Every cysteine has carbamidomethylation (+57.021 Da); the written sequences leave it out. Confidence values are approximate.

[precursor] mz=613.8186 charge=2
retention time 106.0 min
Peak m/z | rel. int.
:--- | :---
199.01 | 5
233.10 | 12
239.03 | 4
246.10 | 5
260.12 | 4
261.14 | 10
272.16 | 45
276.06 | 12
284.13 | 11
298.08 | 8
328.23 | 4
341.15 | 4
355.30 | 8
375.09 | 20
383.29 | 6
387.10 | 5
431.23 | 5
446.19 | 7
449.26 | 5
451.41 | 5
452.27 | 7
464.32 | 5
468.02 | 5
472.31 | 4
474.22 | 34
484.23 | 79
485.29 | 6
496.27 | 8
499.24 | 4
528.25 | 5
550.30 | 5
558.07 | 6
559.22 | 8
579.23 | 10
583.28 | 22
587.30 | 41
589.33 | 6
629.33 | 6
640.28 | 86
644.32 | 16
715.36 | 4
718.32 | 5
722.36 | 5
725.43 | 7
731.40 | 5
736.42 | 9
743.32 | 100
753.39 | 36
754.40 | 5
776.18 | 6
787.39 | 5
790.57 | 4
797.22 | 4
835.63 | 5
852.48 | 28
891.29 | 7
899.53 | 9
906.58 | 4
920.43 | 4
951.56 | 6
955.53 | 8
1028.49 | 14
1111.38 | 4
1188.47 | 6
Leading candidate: DCVVIGVPDPR [firm, 99%]
Modified residues: only the fixed ones
Calculated mass: 1225.6125 Da
Error: +8.3 ppm
Cleavages seen: 8 of 10
Neutral mass: 1225.623 Da
Annotation: y(2) at 272.16, b(2) at 276.06, b(3) at 375.09, y(3) at 387.10, a(4) at 446.19, b(4) at 474.22, y(4) at 484.23, y(4) 13C at 485.29, a(5) at 559.22, y(5) at 583.28, b(5) at 587.30, y(6) at 640.28, b(6) at 644.32, a(7) at 715.36, b(7)-H2O at 725.43, y(7)-NH3 at 736.42, b(7) at 743.32, y(7) at 753.39, y(7) 13C at 754.40, y(8) at 852.48, y(9) at 951.56, b(9) at 955.53

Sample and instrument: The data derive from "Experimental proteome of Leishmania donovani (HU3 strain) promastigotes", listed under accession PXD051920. Sample origin: Leishmania donovani. Sample details: strain: HU3; material: promastigote cells; time: mid-logarithmic growth phase; medium: RPMI with 10% fetal bovine serum and hemin. Enzyme used for proteolysis: trypsin. MS used: LTQ Orbitrap Velos. Fragment tolerance: 0.5 m/z.